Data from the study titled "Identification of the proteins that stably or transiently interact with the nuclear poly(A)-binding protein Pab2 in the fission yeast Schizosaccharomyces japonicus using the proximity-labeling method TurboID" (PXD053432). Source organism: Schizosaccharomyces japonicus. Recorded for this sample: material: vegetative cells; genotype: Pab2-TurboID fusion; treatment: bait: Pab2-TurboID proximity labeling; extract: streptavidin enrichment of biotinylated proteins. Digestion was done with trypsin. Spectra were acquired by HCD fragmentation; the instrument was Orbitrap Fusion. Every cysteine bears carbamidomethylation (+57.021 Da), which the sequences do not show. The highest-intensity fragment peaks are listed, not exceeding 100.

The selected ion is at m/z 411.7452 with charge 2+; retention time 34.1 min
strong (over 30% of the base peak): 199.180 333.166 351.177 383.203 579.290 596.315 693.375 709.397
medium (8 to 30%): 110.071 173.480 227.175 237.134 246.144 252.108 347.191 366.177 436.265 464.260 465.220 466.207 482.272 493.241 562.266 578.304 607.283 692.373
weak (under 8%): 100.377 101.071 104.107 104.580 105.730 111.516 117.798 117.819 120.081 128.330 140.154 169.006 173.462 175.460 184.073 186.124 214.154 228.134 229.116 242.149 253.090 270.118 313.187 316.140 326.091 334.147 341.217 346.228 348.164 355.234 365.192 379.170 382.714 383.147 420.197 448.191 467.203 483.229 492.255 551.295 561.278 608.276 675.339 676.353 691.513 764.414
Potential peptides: {"IINVHNL": "99%"}
Modifications: none | Chemical formula: C37H63N11O10 | Error: -0.1 ppm | Share of listed intensity explained: 65% | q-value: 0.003 | Protein's organism: Schizosaccharomyces japonicus | Precursor neutral mass: 821.476 Da | Residues whose order the peaks leave open: N6-L7
Fragment ions:
246.144	y2
383.203	y3
482.272	y4
596.315	y5
709.397	y6
227.175	b2
341.217	b3
228.134	y2-H2O
229.116	y2-NH3
365.192	y3-H2O
366.177	y3-NH3
464.260	y4-H2O
579.290	y5-NH3
692.373	y6-NH3
199.180	a2
237.134	internal VH
252.108	internal HN
351.177	internal NVH
465.220	internal NVHN
110.071	imm. H